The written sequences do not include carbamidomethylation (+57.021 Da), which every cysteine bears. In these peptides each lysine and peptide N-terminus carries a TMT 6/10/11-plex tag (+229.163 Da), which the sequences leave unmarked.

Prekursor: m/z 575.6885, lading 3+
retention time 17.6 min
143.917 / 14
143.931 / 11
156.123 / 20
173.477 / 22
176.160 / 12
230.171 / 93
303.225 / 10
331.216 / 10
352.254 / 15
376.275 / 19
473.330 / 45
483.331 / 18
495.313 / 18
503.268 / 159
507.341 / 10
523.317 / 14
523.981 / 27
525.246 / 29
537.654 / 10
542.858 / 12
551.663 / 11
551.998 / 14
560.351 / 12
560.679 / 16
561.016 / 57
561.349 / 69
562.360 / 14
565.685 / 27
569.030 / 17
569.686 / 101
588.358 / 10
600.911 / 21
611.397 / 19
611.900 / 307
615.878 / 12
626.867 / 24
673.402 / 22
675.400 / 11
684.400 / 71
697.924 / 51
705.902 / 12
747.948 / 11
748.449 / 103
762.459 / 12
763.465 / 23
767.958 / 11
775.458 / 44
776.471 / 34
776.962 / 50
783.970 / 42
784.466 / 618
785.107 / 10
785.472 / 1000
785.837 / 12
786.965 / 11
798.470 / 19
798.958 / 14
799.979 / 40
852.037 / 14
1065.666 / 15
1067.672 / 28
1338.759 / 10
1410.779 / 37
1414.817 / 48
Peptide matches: not identified
Observed mass: 1724.044 Da

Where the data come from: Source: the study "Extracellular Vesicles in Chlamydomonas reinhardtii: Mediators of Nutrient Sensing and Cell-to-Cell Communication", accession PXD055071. Sample species: Chlamydomonas reinhardtii. Digestion: trypsin. Peptides were fragmented with HCD and the spectra were recorded on Orbitrap Fusion.